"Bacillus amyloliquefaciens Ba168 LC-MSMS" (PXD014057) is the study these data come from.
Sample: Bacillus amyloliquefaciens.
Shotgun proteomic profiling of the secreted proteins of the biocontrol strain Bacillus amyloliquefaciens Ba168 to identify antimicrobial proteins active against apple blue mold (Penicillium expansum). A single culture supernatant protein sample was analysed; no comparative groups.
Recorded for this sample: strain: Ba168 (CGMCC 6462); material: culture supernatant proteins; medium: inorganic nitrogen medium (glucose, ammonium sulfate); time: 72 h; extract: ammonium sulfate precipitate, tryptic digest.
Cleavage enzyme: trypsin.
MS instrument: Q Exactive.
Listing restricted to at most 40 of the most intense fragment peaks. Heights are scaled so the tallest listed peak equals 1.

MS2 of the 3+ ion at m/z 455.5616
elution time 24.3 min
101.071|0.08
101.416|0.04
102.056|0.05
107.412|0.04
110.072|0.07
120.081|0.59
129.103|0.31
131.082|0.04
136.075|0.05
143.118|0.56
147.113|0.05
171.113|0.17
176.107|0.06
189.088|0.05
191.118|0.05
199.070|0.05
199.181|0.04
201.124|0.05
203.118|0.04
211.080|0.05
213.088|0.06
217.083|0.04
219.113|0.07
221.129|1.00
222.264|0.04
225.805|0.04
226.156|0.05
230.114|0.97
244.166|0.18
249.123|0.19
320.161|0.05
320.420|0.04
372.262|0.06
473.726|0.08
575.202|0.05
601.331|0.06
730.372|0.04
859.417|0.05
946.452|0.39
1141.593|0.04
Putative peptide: TFAVSEENDKPK, almost certain, 99%
PTMs: none | Elemental formula: C59H93N15O22 | Mass error: +0.7 ppm | Backbone bonds with an ion: 9 of 11 | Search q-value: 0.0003 | Source protein: Leucine--tRNA ligase (leuS, A0AAP4DHA5) | Location: 21-32
Assignments:
- 102.056: imm E
- 120.081: imm F
- 129.103: y1-H2O+
- 143.118: internal AV-CO
- 147.113: y1+
- 171.113: internal AV
- 189.088: internal SE-CO
- 191.118: internal FA-CO
- 199.070: internal SE-H2O
- 217.083: internal SE
- 219.113: internal FA
- 221.129: a2+
- 226.156: y2-H2O+
- 244.166: y2+
- 249.123: b2+
- 320.161: b3+
- 372.262: y3+
- 473.726: y8++
- 601.331: y5+
- 730.372: y6+
- 859.417: y7+
- 946.452: y8+